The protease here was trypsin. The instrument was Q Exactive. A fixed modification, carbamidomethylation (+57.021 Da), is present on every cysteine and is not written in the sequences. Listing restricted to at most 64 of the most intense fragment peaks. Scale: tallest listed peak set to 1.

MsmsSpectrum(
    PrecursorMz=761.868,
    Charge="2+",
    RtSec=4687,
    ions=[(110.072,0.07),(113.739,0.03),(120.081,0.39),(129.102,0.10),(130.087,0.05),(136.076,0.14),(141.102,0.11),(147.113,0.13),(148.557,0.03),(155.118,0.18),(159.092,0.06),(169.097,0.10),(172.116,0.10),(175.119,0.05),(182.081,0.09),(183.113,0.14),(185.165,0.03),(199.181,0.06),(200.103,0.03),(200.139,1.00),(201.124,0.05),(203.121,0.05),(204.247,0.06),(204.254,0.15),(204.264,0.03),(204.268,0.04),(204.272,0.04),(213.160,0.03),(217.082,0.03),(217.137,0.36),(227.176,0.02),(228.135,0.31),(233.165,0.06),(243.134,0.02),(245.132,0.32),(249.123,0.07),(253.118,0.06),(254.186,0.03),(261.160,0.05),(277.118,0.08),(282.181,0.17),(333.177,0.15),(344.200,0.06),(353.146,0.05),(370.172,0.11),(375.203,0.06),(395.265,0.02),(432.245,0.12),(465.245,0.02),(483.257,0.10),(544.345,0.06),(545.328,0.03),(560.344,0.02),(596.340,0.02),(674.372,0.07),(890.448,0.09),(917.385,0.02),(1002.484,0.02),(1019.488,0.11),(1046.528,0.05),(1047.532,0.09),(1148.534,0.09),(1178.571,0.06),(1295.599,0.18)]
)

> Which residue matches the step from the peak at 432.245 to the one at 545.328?
The gap comes to 113.083. The residue that fits is leucine or isoleucine (L/I), residue mass 113.084.

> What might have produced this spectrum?
NIFEETDELVGEK [very strong, 99%]

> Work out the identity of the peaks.
y1 = 147.11; y3 = 333.18; y4 = 432.25; y5 = 545.33; y6 = 674.37; y8 = 890.45; y9 = 1019.49; y10 = 1148.53; y11 = 1295.60; b2 = 228.14; b3 = 375.20; y1-18 = 129.10; y1-17 = 130.09; a2 = 200.14; int. LV-28 = 185.17; int. LV = 213.16; int. TD = 217.08; int. IF-28 = 233.17; int. EL = 243.13; int. FE-28 = 249.12; int. IF = 261.16; int. FE = 277.12; imm F = 120.08

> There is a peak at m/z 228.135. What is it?
The ion observed at m/z 228.135 is b2. It represents the first 2 residues (NI), charge 1+.

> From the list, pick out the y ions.
y1, y3, y4, y5, y6, y8, y9, y10 and y11.

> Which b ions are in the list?
b2 and b3.

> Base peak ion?
m/z 200.139 corresponds to a2, i.e. the first 2 residues (NI), charge 1+, minus CO.